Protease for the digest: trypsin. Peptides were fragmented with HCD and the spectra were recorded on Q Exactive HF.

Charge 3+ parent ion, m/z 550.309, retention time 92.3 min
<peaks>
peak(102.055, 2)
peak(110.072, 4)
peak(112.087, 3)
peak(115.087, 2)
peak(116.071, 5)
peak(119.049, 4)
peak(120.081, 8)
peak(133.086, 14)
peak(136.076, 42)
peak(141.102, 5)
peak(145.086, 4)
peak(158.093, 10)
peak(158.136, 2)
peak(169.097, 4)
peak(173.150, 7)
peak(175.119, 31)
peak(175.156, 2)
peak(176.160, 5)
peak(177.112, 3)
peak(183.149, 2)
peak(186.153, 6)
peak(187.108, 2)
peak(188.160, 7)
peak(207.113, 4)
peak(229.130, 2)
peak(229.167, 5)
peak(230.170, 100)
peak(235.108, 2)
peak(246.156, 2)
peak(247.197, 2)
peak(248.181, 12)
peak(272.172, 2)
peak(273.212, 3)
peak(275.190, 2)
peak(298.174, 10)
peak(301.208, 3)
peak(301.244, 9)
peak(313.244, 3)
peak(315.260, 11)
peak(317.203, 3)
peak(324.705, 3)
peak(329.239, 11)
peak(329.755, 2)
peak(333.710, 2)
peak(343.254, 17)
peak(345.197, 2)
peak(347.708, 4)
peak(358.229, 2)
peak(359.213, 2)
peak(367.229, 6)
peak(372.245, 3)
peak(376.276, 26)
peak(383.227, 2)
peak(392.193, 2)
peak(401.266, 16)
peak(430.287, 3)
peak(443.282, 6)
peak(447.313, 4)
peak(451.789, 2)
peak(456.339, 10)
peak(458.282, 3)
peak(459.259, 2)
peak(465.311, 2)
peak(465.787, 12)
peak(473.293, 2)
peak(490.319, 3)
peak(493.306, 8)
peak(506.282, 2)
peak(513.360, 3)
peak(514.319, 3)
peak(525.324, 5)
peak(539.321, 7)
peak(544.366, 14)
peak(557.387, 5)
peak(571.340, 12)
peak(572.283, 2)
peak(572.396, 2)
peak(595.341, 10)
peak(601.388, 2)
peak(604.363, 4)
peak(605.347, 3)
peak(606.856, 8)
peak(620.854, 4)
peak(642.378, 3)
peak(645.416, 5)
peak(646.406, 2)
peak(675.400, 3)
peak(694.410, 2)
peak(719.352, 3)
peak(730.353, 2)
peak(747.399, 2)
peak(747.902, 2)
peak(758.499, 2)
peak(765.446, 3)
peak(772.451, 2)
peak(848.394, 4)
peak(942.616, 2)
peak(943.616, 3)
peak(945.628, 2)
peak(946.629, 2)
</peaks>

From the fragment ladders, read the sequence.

Neutral precursor mass: 1647.905 Da, from m/z 550.309 at charge 3+.

The y ions, taken from the C-terminus, build up from water plus a proton (19.018):
y1 175.119: +156.101 = R
y2 246.156: +71.037 = A
y4 572.283: +326.127 = a mass that would fit Y + Y
y5 719.352: +147.069 = F
y6 848.394: +129.042 = E
From the last y ion to the intact peptide (MH+): 800.52 = an unassigned stretch

Sequence with mass gaps: (800.52 Da)EF(326.127 Da)AR.

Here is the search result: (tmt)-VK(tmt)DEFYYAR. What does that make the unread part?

800.52 Da is (tmt)-VK(tmt)D, whose residues add up to 800.516.
326.127 Da is YY, whose residues add up to 326.127.
The whole peptide comes to 1647.903 Da, against 1647.905 measured.

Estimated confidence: secure, 99%
Peak annotations:
- E immonium, 102.055
- R-NH3 immonium, 112.087
- F immonium, 120.081
- Y immonium, 136.076
- y1-NH3, 158.093
- y1, 175.119
- y2-NH3, 229.130
- cleaved tag, 230.170
- y2, 246.156
- a1, 301.244
- b1, 329.239
- y3-NH3, 392.193
- b3 2+, 401.266
- b4 2+, 465.787
- b5 2+, 539.321
- y4, 572.283
- b6 2+, 620.854
- y5, 719.352
- y6, 848.394
Probable second peptide in the scan: (tmt)-HIDVAIPANNK(tmt) [z=3] - y1 376.276, y2 490.319, b3 595.341, y3 604.363, y4 675.400, b4 694.410, b5 765.446, y5 772.451